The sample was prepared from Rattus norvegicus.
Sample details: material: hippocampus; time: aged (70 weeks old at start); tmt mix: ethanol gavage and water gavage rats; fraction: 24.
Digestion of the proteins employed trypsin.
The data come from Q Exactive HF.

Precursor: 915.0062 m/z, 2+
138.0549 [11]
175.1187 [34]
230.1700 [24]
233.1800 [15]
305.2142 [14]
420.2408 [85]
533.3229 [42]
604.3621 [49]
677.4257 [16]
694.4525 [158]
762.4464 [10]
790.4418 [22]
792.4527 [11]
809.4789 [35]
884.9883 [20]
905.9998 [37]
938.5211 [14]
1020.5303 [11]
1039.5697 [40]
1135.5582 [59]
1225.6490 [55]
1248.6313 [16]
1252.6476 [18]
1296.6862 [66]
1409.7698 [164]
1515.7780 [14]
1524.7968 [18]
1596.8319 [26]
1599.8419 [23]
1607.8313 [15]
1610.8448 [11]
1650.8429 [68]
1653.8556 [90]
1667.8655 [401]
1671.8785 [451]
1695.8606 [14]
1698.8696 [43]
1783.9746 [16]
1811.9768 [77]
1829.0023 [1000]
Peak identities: 175.1187: y1; 305.2142: cleaved tag; 420.2408: b1; 533.3229: b2; 604.3621: b3; 677.4257: y3-NH3; 694.4525: y3; 762.4464: a4; 790.4418: b4; 792.4527: y4-NH3; 809.4789: y4; 905.9998: precursor-H2O 2+; 938.5211: y5; 1020.5303: b6; 1039.5697: y6; 1135.5582: b7; 1225.6490: y7; 1296.6862: y8; 1409.7698: y9; 1829.0023: precursor
What it could be: {"[TMTpro]-DIAWTEDSK[TMTpro]R": "99%"}
Mods: a TMTpro tag on the N-terminus and a TMTpro tag on K9; Mass error: +0.1 ppm; Backbone bonds with an ion: 8 of 9; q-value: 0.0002; Protein match: WD repeat-containing protein 1 (Wdr1, Q5RKI0); Species: Rattus norvegicus; Precursor neutral mass: 1827.998 Da